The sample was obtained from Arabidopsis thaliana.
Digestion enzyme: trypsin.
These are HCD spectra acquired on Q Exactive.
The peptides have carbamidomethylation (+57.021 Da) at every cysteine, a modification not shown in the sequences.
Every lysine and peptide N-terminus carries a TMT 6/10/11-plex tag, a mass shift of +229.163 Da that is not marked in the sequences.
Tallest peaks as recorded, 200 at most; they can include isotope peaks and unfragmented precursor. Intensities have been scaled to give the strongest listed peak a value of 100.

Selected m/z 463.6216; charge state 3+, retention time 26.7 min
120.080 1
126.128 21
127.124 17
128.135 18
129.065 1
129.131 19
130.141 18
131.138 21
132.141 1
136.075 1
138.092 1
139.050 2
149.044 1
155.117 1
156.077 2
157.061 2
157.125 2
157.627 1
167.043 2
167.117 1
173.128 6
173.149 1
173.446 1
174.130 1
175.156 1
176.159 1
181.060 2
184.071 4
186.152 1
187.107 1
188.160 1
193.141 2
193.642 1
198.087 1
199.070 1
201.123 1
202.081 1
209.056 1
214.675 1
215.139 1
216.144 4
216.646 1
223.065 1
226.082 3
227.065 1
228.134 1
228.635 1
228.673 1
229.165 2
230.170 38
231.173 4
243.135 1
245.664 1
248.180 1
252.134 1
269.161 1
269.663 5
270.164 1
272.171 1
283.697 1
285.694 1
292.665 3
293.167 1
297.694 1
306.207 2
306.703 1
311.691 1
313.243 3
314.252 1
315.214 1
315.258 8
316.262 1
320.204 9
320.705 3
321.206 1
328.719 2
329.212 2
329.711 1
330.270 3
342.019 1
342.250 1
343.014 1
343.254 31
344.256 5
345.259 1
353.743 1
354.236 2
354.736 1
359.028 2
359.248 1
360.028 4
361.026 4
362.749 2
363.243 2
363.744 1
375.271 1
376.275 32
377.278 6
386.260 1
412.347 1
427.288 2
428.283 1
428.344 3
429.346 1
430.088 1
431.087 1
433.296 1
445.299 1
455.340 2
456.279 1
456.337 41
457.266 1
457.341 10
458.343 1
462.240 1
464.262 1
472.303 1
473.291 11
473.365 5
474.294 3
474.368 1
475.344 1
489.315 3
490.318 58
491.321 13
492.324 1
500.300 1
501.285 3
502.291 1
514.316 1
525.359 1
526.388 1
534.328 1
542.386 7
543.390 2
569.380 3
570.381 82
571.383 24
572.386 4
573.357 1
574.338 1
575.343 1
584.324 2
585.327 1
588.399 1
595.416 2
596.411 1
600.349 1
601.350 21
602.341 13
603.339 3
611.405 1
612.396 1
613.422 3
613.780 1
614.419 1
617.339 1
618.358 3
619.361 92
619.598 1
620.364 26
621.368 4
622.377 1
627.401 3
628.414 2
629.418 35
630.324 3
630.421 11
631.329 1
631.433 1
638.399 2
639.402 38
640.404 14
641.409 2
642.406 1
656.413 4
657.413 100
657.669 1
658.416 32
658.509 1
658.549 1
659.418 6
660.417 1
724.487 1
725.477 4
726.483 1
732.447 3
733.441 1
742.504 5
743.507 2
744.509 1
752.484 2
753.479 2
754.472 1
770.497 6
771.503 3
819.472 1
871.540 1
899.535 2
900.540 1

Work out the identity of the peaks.
376.28: y1 +K; 490.32: y2 +N; 245.66: y2^2; 619.36: y3 +E; 732.45: y4 +I; 819.47: y5 +S; 343.25: b1 +L; 456.34: b2 +L; 570.38: b3 +N; 657.41: b4 +S; 770.50: b5 +I; 899.54: b6 +E; 359.25: y1-NH3; 473.29: y2-NH3; 601.35: y3-H2O; 639.40: b4-H2O; 752.48: b5-H2O; 315.26: a1; 428.34: a2; 542.39: a3; 629.42: a4; 742.50: a5; 871.54: a6; 173.13: internal SI-CO; 184.07: internal NS-H2O; 201.12: internal SI; 202.08: internal NS; 215.14: internal IE-CO; 228.13: internal LN; 243.14: internal IE; 230.17: cleaved tag; 126.13: reporter; 127.12: reporter; 128.14: reporter; 129.13: reporter; 130.14: reporter; 131.14: reporter; 132.14: reporter 13C; 174.13: internal SI-CO 13C; 231.17: cleaved tag 13C; 316.26: a1 13C; 344.26: b1 13C; 345.26: b1 13C2; 377.28: y1 13C; 429.35: a2 13C; 457.34: b2 13C; 458.34: b2 13C2; 474.29: y2-NH3 13C; 491.32: y2 13C; 492.32: y2 13C2; 543.39: a3 13C; 571.38: b3 13C; 572.39: b3 13C2; 620.36: y3 13C; 621.37: y3 13C2; 630.42: a4 13C; 640.40: b4-H2O 13C; 641.41: b4-H2O 13C2; 658.42: b4 13C; 659.42: b4 13C2; 660.42: b4 13C3; 743.51: a5 13C; 744.51: a5 13C2; 771.50: b5 13C; 900.54: b6 13C

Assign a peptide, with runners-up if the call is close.
#1 LLNSIENK | near certain

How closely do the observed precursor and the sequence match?
From the calculated m/z, 463.6220, an error of -0.8 ppm follows.

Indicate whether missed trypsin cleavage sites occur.
No.

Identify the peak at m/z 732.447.
The peak at m/z 732.447 comes from y4, that is, the last 4 residues (IENK), charge 1+.